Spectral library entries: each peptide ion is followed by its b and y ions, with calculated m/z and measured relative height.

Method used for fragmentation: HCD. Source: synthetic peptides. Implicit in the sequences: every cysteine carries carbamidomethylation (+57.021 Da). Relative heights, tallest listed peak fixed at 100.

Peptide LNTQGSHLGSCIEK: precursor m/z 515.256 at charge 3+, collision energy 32
147.113 / 33.0 (y1)
228.134 / 42.0 (b2)
276.155 / 20.0 (y2)
329.182 / 11.0 (b3)
389.239 / 8.0 (y3)
403.707 / 2.0 (y7++)
472.237 / 22.0 (y8++)
498.249 / 4.0 (b10++)
515.753 / 18.0 (y9++)
544.264 / 46.0 (y10++)
549.270 / 8.0 (y4)
608.293 / 14.0 (y11++)
636.302 / 10.0 (y5)
658.817 / 100.0 (y12++)
693.324 / 75.0 (y6)
715.838 / 62.0 (y13++)
738.353 / 4.0 (b7)
806.408 / 33.0 (y7)
851.437 / 2.0 (b8)
943.467 / 16.0 (y8)
1087.520 / 28.0 (y10)

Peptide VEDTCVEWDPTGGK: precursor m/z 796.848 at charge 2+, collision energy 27
147.113 / 2.0 (y1)
204.134 / 5.0 (y2)
229.118 / 43.0 (b2)
261.156 / 14.0 (y3)
344.145 / 24.0 (b3)
362.203 / 5.0 (y4)
445.193 / 18.0 (b4)
459.256 / 100.0 (y5)
574.283 / 40.0 (y6)
574.756 / 6.0 (y10++)
605.224 / 21.0 (b5)
625.280 / 4.0 (y11++)
682.793 / 2.0 (y12++)
704.292 / 12.0 (b6)
747.314 / 3.0 (y13++)
760.362 / 45.0 (y7)
833.335 / 7.0 (b7)
889.405 / 71.0 (y8)
988.473 / 39.0 (y9)
1019.414 / 3.0 (b8)
1134.441 / 5.0 (b9)
1148.504 / 26.0 (y10)
1249.552 / 15.0 (y11)
1364.579 / 29.0 (y12)
1493.621 / 3.0 (y13)

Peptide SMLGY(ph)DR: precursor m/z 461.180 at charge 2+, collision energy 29
175.119 / 8.0 (y1)
219.080 / 26.0 (b2)
290.146 / 2.0 (y2)
332.164 / 1.0 (b3)
352.144 / 12.0 (y5++)
533.176 / 5.0 (y3)
590.197 / 78.0 (y4)
703.281 / 100.0 (y5)
834.322 / 2.0 (y6)

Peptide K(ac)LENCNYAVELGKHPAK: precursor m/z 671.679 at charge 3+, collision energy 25
147.113 / 3.0 (y1)
284.197 / 23.0 (b2)
315.203 / 6.0 (y3)
375.735 / 3.0 (y7++)
413.239 / 4.0 (b3)
452.262 / 3.0 (y4)
482.713 / 5.0 (b7++)
518.232 / 9.0 (b8++)
637.378 / 10.0 (y6)
743.877 / 10.0 (y13++)
800.899 / 31.0 (y14++)
865.420 / 100.0 (y15++)
921.962 / 21.0 (y16++)
933.962 / 5.0 (b16++)
978.573 / 5.0 (y9)
1035.456 / 5.0 (b8)

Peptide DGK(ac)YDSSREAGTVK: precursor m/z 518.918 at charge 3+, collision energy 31
147.113 / 7.0 (y1)
173.056 / 2.0 (b2)
246.181 / 2.0 (y2)
343.161 / 17.0 (b3)
424.235 / 1.0 (y8++)
467.751 / 14.0 (y9++)
475.287 / 1.0 (y5)
525.265 / 23.0 (y10++)
606.796 / 100.0 (y11++)
691.849 / 11.0 (y12++)
720.360 / 3.0 (y13++)
934.495 / 1.0 (y9)

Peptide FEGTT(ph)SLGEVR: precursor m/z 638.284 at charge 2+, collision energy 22
175.119 / 17.0 (y1)
274.187 / 21.0 (y2)
277.118 / 66.0 (b2)
334.140 / 8.0 (b3)
403.230 / 5.0 (y3)
435.187 / 13.0 (b4)
460.251 / 47.0 (y4)
471.718 / 5.0 (y8++)
500.229 / 39.0 (y9++)
564.750 / 30.0 (y10++)
573.336 / 21.0 (y5)
660.367 / 29.0 (y6)
816.318 / 8.0 (b7)
841.382 / 15.0 (y7)
942.429 / 7.0 (y8)
999.451 / 100.0 (y9)
1002.382 / 9.0 (b9)
1101.450 / 8.0 (b10)